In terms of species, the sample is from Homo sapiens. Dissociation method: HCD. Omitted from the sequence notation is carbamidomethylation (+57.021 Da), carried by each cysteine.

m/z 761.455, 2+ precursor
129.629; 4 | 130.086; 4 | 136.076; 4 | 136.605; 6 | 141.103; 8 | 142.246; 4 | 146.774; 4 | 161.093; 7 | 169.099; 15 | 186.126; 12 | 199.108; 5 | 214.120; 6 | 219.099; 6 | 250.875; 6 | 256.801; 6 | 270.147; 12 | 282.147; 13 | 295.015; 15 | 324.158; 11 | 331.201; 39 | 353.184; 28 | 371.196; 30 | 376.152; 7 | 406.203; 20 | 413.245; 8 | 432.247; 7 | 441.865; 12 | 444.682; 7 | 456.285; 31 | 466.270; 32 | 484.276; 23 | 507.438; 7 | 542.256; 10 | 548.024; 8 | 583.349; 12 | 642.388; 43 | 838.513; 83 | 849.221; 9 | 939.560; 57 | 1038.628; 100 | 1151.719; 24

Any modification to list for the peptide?
No, there is none to report.

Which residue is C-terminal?
Residue: lysine (K).

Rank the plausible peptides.
APTTIVTPVPLTPSK, very strong

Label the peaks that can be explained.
[(130.086, "y(1)-17"), (141.103, "a(2)"), (169.099, "b(2)"), (199.108, "int(PT)"), (270.147, "b(3)"), (331.201, "y(3)"), (353.184, "b(4)-18"), (371.196, "b(4)"), (413.245, "int(PTTI)"), (432.247, "y(4)"), (456.285, "a(5)"), (466.270, "b(5)-18"), (484.276, "b(5)"), (583.349, "b(6)"), (642.388, "y(6)"), (838.513, "y(8)"), (939.560, "y(9)"), (1038.628, "y(10)"), (1151.719, "y(11)")]

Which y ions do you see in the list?
y3, y4, y6, y8, y9, y10 and y11.

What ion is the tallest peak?
m/z 1038.628 is y(10): the last 10 residues (VTPVPLTPSK), charge 1+.